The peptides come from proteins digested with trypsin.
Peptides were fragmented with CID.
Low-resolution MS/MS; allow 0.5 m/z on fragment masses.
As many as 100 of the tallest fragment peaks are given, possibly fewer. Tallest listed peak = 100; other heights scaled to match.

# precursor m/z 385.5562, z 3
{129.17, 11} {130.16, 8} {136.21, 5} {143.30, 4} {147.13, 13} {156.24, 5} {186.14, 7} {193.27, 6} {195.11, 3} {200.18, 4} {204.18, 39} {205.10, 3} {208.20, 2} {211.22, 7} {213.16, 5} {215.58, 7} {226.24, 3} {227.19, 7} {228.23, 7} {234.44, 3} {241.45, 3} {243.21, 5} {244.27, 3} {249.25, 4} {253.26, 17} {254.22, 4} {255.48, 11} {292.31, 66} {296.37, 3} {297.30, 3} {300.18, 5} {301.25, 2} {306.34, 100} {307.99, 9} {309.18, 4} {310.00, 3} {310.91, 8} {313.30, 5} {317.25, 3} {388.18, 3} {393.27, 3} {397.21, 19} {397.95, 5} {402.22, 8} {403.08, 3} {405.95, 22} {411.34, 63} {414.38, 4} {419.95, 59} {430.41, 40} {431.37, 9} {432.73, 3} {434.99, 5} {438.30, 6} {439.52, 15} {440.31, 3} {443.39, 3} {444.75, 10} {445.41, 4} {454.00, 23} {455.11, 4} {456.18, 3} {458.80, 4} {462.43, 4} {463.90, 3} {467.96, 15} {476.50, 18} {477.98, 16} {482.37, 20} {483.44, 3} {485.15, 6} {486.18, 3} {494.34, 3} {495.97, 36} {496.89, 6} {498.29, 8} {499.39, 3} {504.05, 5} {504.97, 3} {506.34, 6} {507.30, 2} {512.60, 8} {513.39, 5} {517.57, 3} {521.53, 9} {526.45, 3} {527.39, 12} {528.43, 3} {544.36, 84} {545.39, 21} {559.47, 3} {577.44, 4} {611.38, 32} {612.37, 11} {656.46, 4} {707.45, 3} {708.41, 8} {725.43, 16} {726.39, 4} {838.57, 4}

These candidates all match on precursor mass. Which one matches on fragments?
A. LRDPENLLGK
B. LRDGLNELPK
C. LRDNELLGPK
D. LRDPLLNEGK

LRDPENLLGK, labeled A. Tally of matched b and y ions: 18 for A, 10 for B, 12 for C and 11 for D.

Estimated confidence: 99%
Annotated peaks: 129.17 y_1-H2O; 147.13 y_1; 204.18 y_2; 253.26 b_2-NH3; 306.34 b_5++; 317.25 y_3; 419.95 b_7++; 430.41 y_4; 431.37 y_4 iso1; 476.50 b_8++; 482.37 b_4; 483.44 b_4 iso1; 495.97 b_9-H2O++; 521.53 y_9++; 527.39 y_5-NH3; 528.43 y_5-NH3 iso1; 544.36 y_5; 545.39 y_5 iso1; 611.38 b_5; 612.37 b_5 iso1; 725.43 b_6; 726.39 b_6 iso1; 838.57 b_7